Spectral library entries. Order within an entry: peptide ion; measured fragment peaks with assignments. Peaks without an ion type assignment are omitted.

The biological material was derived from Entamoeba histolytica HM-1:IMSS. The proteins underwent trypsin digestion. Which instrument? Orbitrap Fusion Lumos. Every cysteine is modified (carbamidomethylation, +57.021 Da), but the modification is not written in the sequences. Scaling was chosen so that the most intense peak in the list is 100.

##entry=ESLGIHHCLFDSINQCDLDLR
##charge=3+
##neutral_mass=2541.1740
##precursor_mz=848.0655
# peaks
175.119, 23 [y1] / 189.087, 6 [a2]
199.071, 10 [b2-H2O] / 201.123, 10 [internal SL]
203.066, 4 [internal DS] / 217.082, 7 [b2]
228.134, 3 [internal IN] / 229.118, 5 [internal DL]
243.109, 7 [internal NQ] / 275.125, 5 [internal HH]
288.203, 100 [y2] / 312.155, 8 [b3-H2O]
332.124, 4 [internal FDS-H2O] / 350.134, 5 [internal FDS]
369.177, 7 [b4-H2O] / 387.185, 5 [b4]
403.230, 13 [y3] / 451.215, 4 [y7-H2O++]
458.709, 12 [b8-H2O++] / 467.714, 11 [b8++]
504.175, 3 [internal CDLD] / 515.251, 11 [b9-H2O++]
516.314, 19 [y4] / 524.256, 15 [b9++]
588.785, 5 [b10-H2O++] / 597.790, 9 [b10++]
619.321, 4 [b6-H2O] / 631.340, 21 [y5]
646.297, 23 [b11-H2O++] / 655.303, 30 [b11++]
689.813, 45 [b12-H2O++] / 698.819, 25 [b12++]
746.357, 3 [b13-H2O++] / 756.380, 7 [b7-H2O]
791.370, 50 [y6] / 803.374, 3 [b14-H2O++]
803.876, 4 [b14-NH3++] / 812.387, 4 [b14++]
901.416, 6 [y7-H2O] / 902.405, 17 [y7-NH3]
916.408, 6 [b8-H2O] / 919.429, 33 [y7]
934.420, 11 [b8] / 1016.446, 21 [y8-NH3]
1029.493, 7 [b9-H2O] / 1033.472, 90 [y8]
1047.502, 12 [b9] / 1146.557, 10 [y9]
1163.551, 5 [y19++] / 1176.558, 4 [b10-H2O]
1194.571, 8 [b10] / 1216.560, 5 [y10-NH3]
1233.588, 15 [y10] / 1291.588, 6 [b11-H2O]
1309.596, 11 [b11] / 1331.589, 6 [y11-NH3]
1348.613, 14 [y11] / 1378.620, 14 [b12-H2O]
1396.629, 9 [b12] / 1491.696, 5 [b13-H2O]
1495.682, 7 [y12] / 1509.715, 3 [b13]
Reliability: 0.99

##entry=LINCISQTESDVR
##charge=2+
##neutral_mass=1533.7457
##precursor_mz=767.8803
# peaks
158.092, 1 [y1-NH3] / 175.119, 10 [y1]
199.180, 43 [a2] / 227.176, 20 [b2]
228.134, 3 [internal IN] / 246.127, 4 [internal CI-CO]
247.086, 4 [internal NC-CO] / 274.123, 3 [internal CI]
274.187, 42 [y2] / 275.081, 26 [internal NC]
341.218, 10 [b3] / 343.143, 2 [internal CIS-H2O]
361.154, 2 [internal CIS] / 388.165, 14 [internal INC]
389.214, 2 [y3] / 473.255, 3 [a4]
475.196, 2 [internal NCIS] / 476.246, 7 [y4]
484.223, 1 [b4-NH3] / 501.249, 9 [b4]
586.336, 1 [a5] / 597.773, 1 [y10++]
605.289, 8 [y5] / 614.335, 1 [b5]
688.328, 1 [y6-H2O] / 706.336, 19 [y6]
816.386, 2 [y7-H2O] / 817.371, 4 [y7-NH3]
834.395, 16 [y7] / 903.418, 5 [y8-H2O]
904.404, 5 [y8-NH3] / 921.426, 100 [y8]
1016.501, 2 [y9-H2O] / 1017.492, 2 [y9-NH3]
1034.510, 34 [y9] / 1177.521, 2 [y10-NH3]
1194.541, 23 [y10] / 1290.574, 1 [y11-H2O]
1291.560, 7 [y11-NH3] / 1308.584, 36 [y11]
1421.664, 2 [y12]
Reliability: 0.99

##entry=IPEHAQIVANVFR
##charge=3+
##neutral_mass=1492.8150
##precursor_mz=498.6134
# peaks
158.092, 7 [y1-NH3] / 175.119, 38 [y1]
183.149, 11 [a2] / 285.156, 14 [internal VAN]
305.161, 9 [y2-NH3] / 322.187, 13 [y2]
338.674, 22 [b6++] / 364.162, 12 [internal PEH]
421.256, 10 [y3] / 435.200, 10 [internal PEHA]
518.274, 11 [y4-NH3] / 563.257, 32 [internal PEHAQ]
577.825, 26 [y10++] / 606.336, 100 [y5]
676.341, 55 [b6] / 690.872, 27 [y12++]
705.404, 48 [y6] / 789.424, 23 [b7]
818.487, 24 [y7] / 946.546, 28 [y8]
1017.585, 31 [y9]
Reliability: 0.99